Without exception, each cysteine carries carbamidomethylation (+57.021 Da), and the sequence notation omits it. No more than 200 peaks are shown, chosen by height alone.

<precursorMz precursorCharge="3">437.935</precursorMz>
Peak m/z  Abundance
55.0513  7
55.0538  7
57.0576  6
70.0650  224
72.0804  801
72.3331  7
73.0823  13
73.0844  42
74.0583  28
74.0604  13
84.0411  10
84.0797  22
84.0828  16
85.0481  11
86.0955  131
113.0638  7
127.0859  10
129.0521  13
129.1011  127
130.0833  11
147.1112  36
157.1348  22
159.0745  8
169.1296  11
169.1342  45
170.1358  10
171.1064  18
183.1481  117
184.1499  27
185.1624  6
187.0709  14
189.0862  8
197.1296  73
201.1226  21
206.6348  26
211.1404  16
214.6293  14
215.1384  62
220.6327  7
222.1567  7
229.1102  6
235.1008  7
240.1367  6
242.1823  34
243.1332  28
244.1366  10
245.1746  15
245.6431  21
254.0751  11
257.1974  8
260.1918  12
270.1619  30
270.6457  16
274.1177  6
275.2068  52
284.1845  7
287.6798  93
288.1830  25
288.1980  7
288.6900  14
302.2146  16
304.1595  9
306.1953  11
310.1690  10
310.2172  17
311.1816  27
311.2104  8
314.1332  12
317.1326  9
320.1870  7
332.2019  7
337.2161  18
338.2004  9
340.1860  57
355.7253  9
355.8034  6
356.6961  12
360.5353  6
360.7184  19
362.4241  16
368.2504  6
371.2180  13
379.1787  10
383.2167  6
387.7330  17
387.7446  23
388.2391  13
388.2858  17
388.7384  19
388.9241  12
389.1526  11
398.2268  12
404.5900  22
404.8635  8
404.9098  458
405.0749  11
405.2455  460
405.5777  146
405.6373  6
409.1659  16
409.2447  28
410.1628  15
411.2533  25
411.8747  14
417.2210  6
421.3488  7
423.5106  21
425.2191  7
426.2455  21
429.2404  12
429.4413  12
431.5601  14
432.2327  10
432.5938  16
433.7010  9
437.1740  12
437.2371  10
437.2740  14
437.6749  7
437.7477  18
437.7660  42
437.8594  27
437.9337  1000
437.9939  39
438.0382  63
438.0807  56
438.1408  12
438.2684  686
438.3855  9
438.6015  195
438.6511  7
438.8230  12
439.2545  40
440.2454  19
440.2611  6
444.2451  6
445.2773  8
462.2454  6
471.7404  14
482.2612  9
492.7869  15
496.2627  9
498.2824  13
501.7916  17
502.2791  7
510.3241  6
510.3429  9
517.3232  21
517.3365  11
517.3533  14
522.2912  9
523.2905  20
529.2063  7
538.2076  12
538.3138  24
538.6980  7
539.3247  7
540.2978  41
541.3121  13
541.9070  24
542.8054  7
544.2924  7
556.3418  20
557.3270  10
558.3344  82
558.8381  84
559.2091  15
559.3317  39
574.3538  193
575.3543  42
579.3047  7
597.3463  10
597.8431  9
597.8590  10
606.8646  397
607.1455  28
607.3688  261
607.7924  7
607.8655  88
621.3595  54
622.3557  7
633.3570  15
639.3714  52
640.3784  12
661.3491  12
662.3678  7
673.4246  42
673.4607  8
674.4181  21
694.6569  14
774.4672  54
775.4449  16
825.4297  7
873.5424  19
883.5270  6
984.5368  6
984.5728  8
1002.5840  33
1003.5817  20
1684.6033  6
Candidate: IPVTEVEIKRK
Chance of being right: 0.50
Alternatives: none of these, 0.50
Peaks accounted for: 70.0650 is imm P | 72.0804 is imm V | 73.0823 is imm V isotope | 73.0844 is imm V isotope | 74.0583 is imm T | 74.0604 is y1^2+ | 84.0797 is imm K-NH3 | 86.0955 is imm L/I | 129.1011 is y1-H2O | 130.0833 is y1-NH3 | 147.1112 is y1 | 183.1481 is a2 | 184.1499 is a2 isotope | 211.1404 is b2 | 310.2172 is b3 | 337.2161 is y5^2+ | 411.2533 is b4 | 437.9337 is precursor^3+ | 492.7869 is y8-H2O^2+ | 501.7916 is y8^2+ | 522.2912 is b5-H2O | 540.2978 is b5 | 542.8054 is y9-NH3^2+ | 574.3538 is b10-H2O^2+ | 621.3595 is b6-H2O | 639.3714 is b6 | 640.3784 is b6 isotope | 673.4246 is y5 | 883.5270 is y7-H2O | 984.5728 is y8-H2O | 1002.5840 is y8 | 1003.5817 is y8 isotope

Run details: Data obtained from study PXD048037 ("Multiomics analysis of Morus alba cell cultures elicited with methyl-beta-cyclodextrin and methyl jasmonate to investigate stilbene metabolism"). Sampled organism(s): Morus alba. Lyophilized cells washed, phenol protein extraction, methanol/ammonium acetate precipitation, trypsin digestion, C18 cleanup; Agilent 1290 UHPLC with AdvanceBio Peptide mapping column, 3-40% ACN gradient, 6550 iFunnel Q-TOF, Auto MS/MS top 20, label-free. Conditions of this sample: material: suspension culture cells; extract: total protein, phenol extraction, tryptic digest. enzyme=trypsin. MS/MS on 6550 iFunnel Q-TOF LC/MS, fragmentation by CID.